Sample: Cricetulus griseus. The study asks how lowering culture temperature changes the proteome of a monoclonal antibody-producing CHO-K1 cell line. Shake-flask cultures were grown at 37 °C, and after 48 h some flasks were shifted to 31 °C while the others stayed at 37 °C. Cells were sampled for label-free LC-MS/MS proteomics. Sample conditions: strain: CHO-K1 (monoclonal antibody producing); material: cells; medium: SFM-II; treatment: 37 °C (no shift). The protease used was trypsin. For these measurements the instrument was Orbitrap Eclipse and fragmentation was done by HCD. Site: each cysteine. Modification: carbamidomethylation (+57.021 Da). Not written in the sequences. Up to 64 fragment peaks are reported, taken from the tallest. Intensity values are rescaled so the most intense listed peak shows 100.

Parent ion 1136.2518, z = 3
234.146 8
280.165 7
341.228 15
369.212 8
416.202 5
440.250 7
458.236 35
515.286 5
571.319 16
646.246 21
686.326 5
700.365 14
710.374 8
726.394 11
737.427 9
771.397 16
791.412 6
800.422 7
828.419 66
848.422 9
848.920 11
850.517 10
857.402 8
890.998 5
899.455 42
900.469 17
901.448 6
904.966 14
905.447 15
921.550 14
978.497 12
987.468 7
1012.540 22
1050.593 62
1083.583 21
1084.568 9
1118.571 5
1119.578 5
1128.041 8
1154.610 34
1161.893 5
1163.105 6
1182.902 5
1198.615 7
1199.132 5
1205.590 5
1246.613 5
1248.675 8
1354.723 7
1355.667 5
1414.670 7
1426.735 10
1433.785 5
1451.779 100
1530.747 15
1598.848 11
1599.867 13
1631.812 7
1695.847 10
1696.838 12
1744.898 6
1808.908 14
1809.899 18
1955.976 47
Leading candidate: RLAPGLEIAEPTSNMDLFPTVAALAGAELPADR [0.99]
Molecular formula: C150H244N40O48S | Error: -7.8 ppm | Share of listed intensity explained: 76% | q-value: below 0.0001 | Source protein: Steryl-sulfatase (LOC113838854, A0A9J7K1Z7) | Position in protein: 455-487 | Taxon: Cricetulus griseus | Observed mass: 3405.734 Da
Assigned peaks:
- y15, 1451.779
- y8, 828.419
- b10, 1050.593
- b18, 1955.976
- y9, 899.455
- y4, 458.236
- y12, 1154.610
- y10, 1012.540
- y11, 1083.583
- internal-PTSNMD, 646.246
- b17 M+1, 1809.899
- y5, 571.319
- y7, 771.397
- b3, 341.228
- b9, 921.550
- b17, 1808.908
- y6, 700.365
- b17++, 904.966
- b16 M+1, 1696.838
- b18++, 978.497
- b16++ M+1, 848.920
- y15++, 726.394
- y16, 1598.848
- b16, 1695.847
- b8, 850.517
- b16++, 848.422
- b7, 737.427
- b7++, 369.212
- b12, 1248.675
- y14, 1354.723
- internal-PTVAA, 440.250
- y16-NH3++, 791.412
- y15-H2O, 1433.785
- b21-NH3++, 1118.571